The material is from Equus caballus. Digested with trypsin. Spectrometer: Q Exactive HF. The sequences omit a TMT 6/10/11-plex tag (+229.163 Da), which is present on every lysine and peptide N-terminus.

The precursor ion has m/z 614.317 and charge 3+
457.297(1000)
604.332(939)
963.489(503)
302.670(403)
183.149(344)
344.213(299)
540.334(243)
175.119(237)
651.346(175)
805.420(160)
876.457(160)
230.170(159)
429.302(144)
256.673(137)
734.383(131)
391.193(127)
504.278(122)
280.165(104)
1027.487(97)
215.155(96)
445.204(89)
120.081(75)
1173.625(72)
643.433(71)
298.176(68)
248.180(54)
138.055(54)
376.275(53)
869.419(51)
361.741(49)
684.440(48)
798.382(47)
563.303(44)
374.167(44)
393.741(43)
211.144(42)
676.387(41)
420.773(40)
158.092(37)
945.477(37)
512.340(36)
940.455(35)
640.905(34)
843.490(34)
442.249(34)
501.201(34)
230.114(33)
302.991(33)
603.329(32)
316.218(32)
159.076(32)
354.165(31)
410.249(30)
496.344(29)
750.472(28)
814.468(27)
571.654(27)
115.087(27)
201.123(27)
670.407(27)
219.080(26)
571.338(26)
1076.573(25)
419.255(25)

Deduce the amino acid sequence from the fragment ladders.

At charge 3+, a precursor m/z of 614.317 gives a neutral mass of 1839.929 Da.

y-ion ladder, read starting at the C-terminus, from H2O plus a proton (19.018):
y1 175.119: +156.101 = R
y3 391.193: +216.074 = a gap, perhaps C + L/I, or D + T, or E + S
y4 504.278: +113.085 = L/I
y5 651.346: +147.068 = F
y6 798.382: +147.036 = M(+15.99)
y7 869.419: +71.037 = A
y8 940.455: +71.036 = A
y9 1027.487: +87.032 = S
Last y ion to whole peptide (MH+): 813.45 = a gap of unknown composition

Reading from the N-terminal end, the b series starts at a proton (1.007):
b1 344.213: +343.206 = N with the terminal +229.16
b2 457.297: +113.084 = L/I
b3 604.332: +147.035 = M(+15.99)
b5 814.468: +210.136 = a gap, perhaps L/I + P

Sequence with mass gaps: NLM(ox)[210.136 Da]SAAM(ox)FL[216.074 Da]R. L is written for L/I.

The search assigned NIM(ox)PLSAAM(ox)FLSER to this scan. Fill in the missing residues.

The gap of 210.136 is PL, calculated 210.137.
The gap of 216.074 is SE, calculated 216.075.
Whole peptide: calculated 1839.943 Da, measured 1839.929.

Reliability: 99%
Peak identities: y1+ at 175.119; y3+ at 391.193; y4+ at 504.278; y5+ at 651.346; y6+ at 798.382; y7+ at 869.419; y8+ at 940.455; y9+ at 1027.487; b1+ at 344.213; b2+ at 457.297; b3+ at 604.332; b5+ at 814.468; y1-NH3+ at 158.092; y3-NH3+ at 374.167; y6-CH4SO+ at 734.383; y7-CH4SO+ at 805.420; y8-CH4SO+ at 876.457; y9-CH4SO+ at 963.489; y10-CH4SO+ at 1076.573; y11-CH4SO+ at 1173.625; b3-CH4SO+ at 540.334; b5-CH4SO+ at 750.472; a1+ at 316.218; a2+ at 429.302; internal SA at 159.076; internal PL-CO at 183.149; internal LS at 201.123; internal PL at 211.144; internal AM(ox) at 219.080; internal SAA at 230.114; internal PLS-H2O at 280.165; internal PLS at 298.176; immonium F at 120.081; intact tag at 230.170